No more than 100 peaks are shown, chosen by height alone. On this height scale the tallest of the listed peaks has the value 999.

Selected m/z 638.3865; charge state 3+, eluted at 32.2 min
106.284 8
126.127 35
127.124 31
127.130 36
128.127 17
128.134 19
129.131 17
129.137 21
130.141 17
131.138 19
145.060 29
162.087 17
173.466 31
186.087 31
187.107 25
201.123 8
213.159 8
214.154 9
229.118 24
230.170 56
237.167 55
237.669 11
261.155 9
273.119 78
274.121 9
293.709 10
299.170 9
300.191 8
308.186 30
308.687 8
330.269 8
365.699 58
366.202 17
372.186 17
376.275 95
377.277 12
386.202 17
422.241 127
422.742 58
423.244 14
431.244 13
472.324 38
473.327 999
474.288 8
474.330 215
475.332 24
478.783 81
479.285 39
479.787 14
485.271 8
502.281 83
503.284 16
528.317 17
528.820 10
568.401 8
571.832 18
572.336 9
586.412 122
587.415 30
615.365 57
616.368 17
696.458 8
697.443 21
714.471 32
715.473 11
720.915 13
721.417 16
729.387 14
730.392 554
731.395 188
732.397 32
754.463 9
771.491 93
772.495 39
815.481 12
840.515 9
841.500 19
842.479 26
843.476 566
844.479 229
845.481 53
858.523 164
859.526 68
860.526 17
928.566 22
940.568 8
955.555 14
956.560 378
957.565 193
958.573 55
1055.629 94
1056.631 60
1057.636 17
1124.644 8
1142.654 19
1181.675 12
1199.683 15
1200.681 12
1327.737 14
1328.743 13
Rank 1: (tmt)-SNAIDLLVSGQLPK(tmt) [0.99]
Modified residues: a TMT 6/10/11-plex tag on the N-terminus and a TMT 6/10/11-plex tag on K14 | Chemical formula: C80[13C]8H151N19[15N]2O25 | Monoisotopic mass: 1912.1399 Da | Precursor error: -1.2 ppm | Intensity explained: 88% | Bond coverage: 12 of 13 | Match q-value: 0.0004 | From protein: Putative bifunctional purine biosynthesis protein (CTHT_0057880, G0SCN7) | Observed mass: 1912.138 Da | Order taken from the database: S1-N2
Matched peaks:
m/z 376.275: y1+ +K(tmt)
m/z 473.327: y2+ +P
m/z 237.167: y2++
m/z 586.412: y3+ +L
m/z 293.709: y3++
m/z 714.471: y4+ +Q
m/z 771.491: y5+ +G
m/z 858.523: y6+ +S
m/z 431.244: b2+ +(tmt)-SN
m/z 502.281: b3+ +A
m/z 615.365: b4+ +I
m/z 730.392: b5+ +D
m/z 843.476: b6+ +L
m/z 956.560: b7+ +L
m/z 1055.629: b8+ +V
m/z 1142.654: b9+ +S
m/z 1199.683: b10+ +G
m/z 1327.737: b11+ +Q
m/z 568.401: y3-H2O+
m/z 696.458: y4-H2O+
m/z 697.443: y4-NH3+
m/z 754.463: y5-NH3+
m/z 840.515: y6-H2O+
m/z 841.500: y6-NH3+
m/z 940.568: y7-NH3+
m/z 1124.644: b9-H2O+
m/z 1181.675: b10-H2O+
m/z 474.288: a3+
m/z 815.481: a6+
m/z 928.566: a7+
m/z 145.060: internal SG
m/z 186.087: internal NA
m/z 187.107: internal VS
m/z 201.123: internal ID-CO
m/z 213.159: internal LV
m/z 229.118: internal ID
m/z 273.119: internal SGQ
m/z 299.170: internal NAI
m/z 300.191: internal LVS
m/z 372.186: internal VSGQ
m/z 386.202: internal SGQL
m/z 230.170: cleaved tag
m/z 126.127: reporter ion
m/z 127.124: reporter ion
m/z 127.130: reporter ion
m/z 128.127: reporter ion
m/z 128.134: reporter ion
m/z 129.131: reporter ion
m/z 129.137: reporter ion
m/z 130.141: reporter ion
m/z 131.138: reporter ion
m/z 237.669: y2++ iso1
m/z 274.121: internal SGQ iso1
m/z 377.277: y1+ iso1
m/z 474.330: y2+ iso1
m/z 475.332: y2+ iso2
m/z 503.284: b3+ iso1
m/z 587.415: y3+ iso1
m/z 616.368: b4+ iso1
m/z 715.473: y4+ iso1
m/z 731.395: b5+ iso1
m/z 732.397: b5+ iso2
m/z 772.495: y5+ iso1
m/z 844.479: b6+ iso1
m/z 845.481: b6+ iso2
m/z 859.526: y6+ iso1
m/z 860.526: y6+ iso2
m/z 957.565: b7+ iso1
m/z 958.573: b7+ iso2
m/z 1056.631: b8+ iso1
m/z 1057.636: b8+ iso2
m/z 1200.681: b10+ iso1
m/z 1328.743: b11+ iso1

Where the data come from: Material from Thermochaetoides thermophila was analysed. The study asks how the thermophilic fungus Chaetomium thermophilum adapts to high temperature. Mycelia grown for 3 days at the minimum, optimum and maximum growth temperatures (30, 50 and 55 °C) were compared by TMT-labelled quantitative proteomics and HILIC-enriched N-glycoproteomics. Recorded for this sample: strain: CGMCC 3.17990; material: mycelium; medium: CCM medium; time: 3 days growth; temperature: 30, 50 and 55 °C mixed in one TMT set; fraction: 2. Proteolytic enzyme: trypsin. Instrument = Q Exactive Plus; fragmentation = HCD.